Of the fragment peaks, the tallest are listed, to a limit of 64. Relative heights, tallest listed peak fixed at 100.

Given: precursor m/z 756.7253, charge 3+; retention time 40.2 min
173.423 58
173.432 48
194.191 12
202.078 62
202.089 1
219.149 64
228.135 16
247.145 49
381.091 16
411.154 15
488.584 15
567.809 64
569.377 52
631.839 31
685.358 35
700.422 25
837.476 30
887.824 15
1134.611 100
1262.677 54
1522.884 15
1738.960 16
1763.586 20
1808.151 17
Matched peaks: {"y5+": 569.377, "y6+ +M": 700.422, "y7+ +H": 837.476, "y10+ +PAE": 1134.611, "y10++": 567.809, "y12+ +GA": 1262.677, "y12++": 631.839, "b2+ +VF": 247.145, "a2+": 219.149, "internal GIG": 228.135}
Sequences that fit:
  VFAENQFGIGAPAEHMPIIAR (90%)
PTMs: none; Monoisotopic mass: 2267.1521 Da; Mass error: +0.9 ppm; Cleavages seen: 6 of 20; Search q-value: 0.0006; Protein match: Titin isoform X1 (ttn.2, A0A1S3PNJ9); Taxon: Salmo salar

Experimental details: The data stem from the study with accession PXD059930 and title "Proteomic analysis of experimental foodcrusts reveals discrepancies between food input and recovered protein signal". Foodcrust extracted in 6 M GuHCl, reduced/alkylated (TCEP/CAA), SP3 bead clean-up, trypsin digestion, C18 ZipTip desalting; nanoLC C18 on Orbitrap Fusion, positive mode DDA top12, HCD. The proteins had been digested by trypsin. These are HCD spectra acquired on Orbitrap Fusion.